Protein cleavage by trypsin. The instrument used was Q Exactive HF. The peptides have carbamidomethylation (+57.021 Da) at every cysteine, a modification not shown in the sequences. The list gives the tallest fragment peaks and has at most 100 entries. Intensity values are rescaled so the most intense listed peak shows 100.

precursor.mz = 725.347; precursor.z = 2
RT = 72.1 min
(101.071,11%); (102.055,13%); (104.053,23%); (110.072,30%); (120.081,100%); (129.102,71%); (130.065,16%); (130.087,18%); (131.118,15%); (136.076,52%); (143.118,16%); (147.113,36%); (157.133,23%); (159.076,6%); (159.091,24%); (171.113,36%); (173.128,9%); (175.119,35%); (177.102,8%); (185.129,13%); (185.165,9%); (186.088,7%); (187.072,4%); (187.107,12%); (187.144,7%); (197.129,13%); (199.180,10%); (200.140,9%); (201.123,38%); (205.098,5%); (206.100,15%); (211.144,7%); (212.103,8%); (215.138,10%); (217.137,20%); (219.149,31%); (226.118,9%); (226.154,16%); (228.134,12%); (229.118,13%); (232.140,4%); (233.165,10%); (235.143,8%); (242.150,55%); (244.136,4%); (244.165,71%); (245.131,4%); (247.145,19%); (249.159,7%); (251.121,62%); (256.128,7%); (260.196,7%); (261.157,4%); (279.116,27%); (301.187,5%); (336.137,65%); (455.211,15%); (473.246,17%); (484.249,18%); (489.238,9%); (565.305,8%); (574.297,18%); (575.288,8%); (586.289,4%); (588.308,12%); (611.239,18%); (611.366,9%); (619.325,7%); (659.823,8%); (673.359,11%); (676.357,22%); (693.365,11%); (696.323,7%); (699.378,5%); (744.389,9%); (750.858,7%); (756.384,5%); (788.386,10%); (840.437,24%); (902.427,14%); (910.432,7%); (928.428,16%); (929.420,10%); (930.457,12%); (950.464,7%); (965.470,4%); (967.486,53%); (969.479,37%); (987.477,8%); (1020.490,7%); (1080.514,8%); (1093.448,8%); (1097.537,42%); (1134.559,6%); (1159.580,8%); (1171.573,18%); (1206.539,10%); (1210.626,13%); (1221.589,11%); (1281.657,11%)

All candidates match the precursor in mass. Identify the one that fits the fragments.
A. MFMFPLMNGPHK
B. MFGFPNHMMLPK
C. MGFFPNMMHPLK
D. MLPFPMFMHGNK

B, that is, MFGFPNHMMLPK.

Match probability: 0.99
Ions assigned: {"147.113": "y1+", "244.165": "y2+", "619.325": "y5+", "756.384": "y6+", "967.486": "y8+", "484.249": "y8++", "1171.573": "y10+", "586.289": "y10++", "659.823": "y11++", "279.116": "b2+", "336.137": "b3+", "1093.448": "b9+", "1206.539": "b10+", "129.102": "y1-H2O+", "130.087": "y1-NH3+", "226.154": "y2-H2O+", "950.464": "y8-NH3+", "1097.537": "y9-NH3+", "251.121": "a2+", "611.239": "internal PNHMM", "104.053": "imm. M", "110.072": "imm. H", "120.081": "imm. F"}
Probable co-eluting peptide: FVVDLDKNIDINDVTPNSR (3+, m/z 725.38): y1+ 175.119, b2+ 247.145, y4+ 473.246, y5+ 574.297, y6+ 673.359, y7+ 788.386, y8+ 902.427